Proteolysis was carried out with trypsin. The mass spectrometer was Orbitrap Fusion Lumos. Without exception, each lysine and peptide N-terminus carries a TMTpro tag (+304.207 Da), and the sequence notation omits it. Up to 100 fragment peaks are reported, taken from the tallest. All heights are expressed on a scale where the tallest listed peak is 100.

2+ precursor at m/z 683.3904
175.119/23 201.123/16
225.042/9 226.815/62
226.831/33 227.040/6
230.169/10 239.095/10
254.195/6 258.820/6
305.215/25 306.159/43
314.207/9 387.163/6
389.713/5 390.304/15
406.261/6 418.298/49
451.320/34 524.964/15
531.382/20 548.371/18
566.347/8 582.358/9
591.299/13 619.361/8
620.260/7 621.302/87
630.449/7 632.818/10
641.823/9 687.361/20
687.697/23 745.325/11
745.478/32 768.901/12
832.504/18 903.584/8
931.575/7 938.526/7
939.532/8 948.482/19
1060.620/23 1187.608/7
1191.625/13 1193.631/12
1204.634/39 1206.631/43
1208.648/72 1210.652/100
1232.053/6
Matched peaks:
  175.119 y1
  306.159 y2
  621.302 y5
  948.482 y8
  418.298 b1
  531.382 b2
  630.449 b3
  745.478 b4
  832.504 b5
  931.575 b6
  1060.620 b7
  390.304 a1
  903.584 a6
  305.215 tag ion
Candidate peptides:
* LLVDSVEMR, secure
Precursor error: +0.3 ppm
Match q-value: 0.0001
Neutral mass: 1364.766 Da
Order not shown by the fragments: none